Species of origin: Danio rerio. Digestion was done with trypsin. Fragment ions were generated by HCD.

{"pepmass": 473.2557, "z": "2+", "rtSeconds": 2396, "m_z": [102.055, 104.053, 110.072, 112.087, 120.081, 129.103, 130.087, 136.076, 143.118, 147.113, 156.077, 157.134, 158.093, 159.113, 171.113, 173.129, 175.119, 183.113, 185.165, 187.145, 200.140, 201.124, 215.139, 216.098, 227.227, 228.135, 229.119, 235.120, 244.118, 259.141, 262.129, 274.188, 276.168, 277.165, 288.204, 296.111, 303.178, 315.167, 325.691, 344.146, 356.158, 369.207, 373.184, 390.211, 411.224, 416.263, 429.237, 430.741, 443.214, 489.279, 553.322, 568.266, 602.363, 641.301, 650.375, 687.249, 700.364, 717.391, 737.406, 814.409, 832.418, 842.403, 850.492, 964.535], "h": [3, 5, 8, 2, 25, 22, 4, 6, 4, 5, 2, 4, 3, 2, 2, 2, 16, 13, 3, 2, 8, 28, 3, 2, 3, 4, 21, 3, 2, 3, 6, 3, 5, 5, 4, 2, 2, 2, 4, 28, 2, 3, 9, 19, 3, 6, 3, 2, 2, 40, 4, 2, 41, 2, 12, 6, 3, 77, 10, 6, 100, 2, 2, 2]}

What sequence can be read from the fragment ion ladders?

A precursor at m/z 473.2557 with charge 2+ means a neutral mass of 944.497 Da.

We read the y series from the C-terminus, starting from water plus a proton (19.018):
y1 175.119: +156.101 = R
y2 276.168: +101.049 = T
y3 390.211: +114.043 = N
y4 489.279: +99.068 = V
y5 602.363: +113.084 = L/I
y6 717.391: +115.028 = D
y7 832.418: +115.027 = D
From the last y ion up to MH+: 113.09 = L/I

b fragments, read from the N-terminus, starting with one proton (1.007):
b2 229.119: +228.112 = a gap that fits D + L/I, or E + V, or M + P (order open)
b3 344.146: +115.027 = D

Matched peptide: IDDLVNTR. Calculated mass: 944.493 Da. Note that the steps do not separate L from I.

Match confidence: very strong, 99%
Matched peaks:
112.09 → immonium R-17
158.09 → y1-17
175.12 → y1
201.12 → a2
216.10 → internal NT
229.12 → b2
259.14 → y2-17
276.17 → y2
315.17 → internal VNT
344.15 → b3
373.18 → y3-17
390.21 → y3
443.21 → internal DDLV
489.28 → y4
602.36 → y5
700.36 → y6-17
717.39 → y6
814.41 → y7-18
832.42 → y7